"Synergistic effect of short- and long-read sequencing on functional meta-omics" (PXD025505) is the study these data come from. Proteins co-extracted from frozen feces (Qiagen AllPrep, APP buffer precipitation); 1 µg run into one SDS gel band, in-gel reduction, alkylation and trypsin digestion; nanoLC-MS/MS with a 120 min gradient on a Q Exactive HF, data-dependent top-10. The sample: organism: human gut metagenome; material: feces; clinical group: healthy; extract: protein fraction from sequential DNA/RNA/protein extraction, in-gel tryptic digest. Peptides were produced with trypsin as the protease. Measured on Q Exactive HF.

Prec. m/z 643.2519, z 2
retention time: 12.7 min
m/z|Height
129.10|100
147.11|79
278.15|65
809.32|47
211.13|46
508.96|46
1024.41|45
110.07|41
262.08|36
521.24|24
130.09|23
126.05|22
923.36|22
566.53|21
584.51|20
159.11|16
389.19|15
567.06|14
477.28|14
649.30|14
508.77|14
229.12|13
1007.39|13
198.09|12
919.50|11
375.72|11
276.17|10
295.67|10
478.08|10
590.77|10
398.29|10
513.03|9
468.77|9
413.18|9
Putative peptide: GGM[+15.9949]TNC[+57.0215]QNEMK
Confidence: very strong, 99%
Molecular formula: C47H80N16O20S3
Theoretical neutral mass: 1284.4897 Da
Mass error: -0.3 ppm
Measured neutral mass: 1284.489 Da
Fragment matches: y1 147.11, y2 278.15, y4 521.24, y5 649.30, y6 809.32, y7 923.36, y8 1024.41, b3 262.08, y1-H2O 129.10, y1-NH3 130.09, y3-H2O 389.19, y8-NH3 1007.39, b3-CH4SO 198.09